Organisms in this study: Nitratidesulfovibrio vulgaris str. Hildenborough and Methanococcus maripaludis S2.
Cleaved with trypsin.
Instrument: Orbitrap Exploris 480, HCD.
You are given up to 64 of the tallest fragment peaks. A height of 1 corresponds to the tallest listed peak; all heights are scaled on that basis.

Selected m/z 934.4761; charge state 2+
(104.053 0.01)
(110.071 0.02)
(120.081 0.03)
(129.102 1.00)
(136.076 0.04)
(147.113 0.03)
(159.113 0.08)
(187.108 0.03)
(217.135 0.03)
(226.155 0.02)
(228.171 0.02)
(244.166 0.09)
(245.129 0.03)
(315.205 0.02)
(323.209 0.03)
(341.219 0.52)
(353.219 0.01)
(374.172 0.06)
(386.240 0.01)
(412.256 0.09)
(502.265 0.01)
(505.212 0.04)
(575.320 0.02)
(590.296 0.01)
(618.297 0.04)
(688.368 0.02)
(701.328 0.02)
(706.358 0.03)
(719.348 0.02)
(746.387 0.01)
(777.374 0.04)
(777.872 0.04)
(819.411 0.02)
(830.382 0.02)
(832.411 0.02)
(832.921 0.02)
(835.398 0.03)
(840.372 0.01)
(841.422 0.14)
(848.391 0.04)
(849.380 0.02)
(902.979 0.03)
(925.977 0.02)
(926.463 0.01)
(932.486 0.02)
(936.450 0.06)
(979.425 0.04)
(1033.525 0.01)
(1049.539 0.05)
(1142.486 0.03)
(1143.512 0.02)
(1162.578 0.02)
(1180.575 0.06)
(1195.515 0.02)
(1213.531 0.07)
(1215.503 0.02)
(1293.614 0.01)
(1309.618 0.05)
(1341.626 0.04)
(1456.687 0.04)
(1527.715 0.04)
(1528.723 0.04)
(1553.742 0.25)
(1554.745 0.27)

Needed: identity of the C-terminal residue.
Residue: lysine (K).

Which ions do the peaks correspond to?
y1 (147.11), y2 (244.17), y3 (341.22), y5 (575.32), y6 (706.36), y7 (835.40), y8 (936.45), y9 (1049.54), y10 (1180.58), y11 (1309.62), y13 (1553.74), y13++ (777.37), y14++ (841.42), b2 (187.11), b3 (315.21), b4 (412.26), b6 (688.37), b7 (819.41), b8 (932.49), b10 (1162.58), b11 (1293.61), b12 (1456.69), b13 (1527.72), y1-H2O (129.10), y2-H2O (226.16), y3-H2O (323.21), y14-H2O++ (832.41), a2 (159.11), int PF-CO (217.14), int VK (228.17), int PF (245.13), int PFE (374.17), int KPFE (502.27), int PFEM (505.21), int PFEML (618.30), int PFEMLT (719.35), Imm-M (104.05), Imm-F (120.08), Imm-Y (136.08), y13++ iso1 (777.87), b13 iso1 (1528.72), y13 iso1 (1554.75)

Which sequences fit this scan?
SVKPFEMLTEMYAPPK (near certain)

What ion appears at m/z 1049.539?
You are looking at y9 at m/z 1049.539, which corresponds to the last 9 residues (LTEMYAPPK), charge 1+.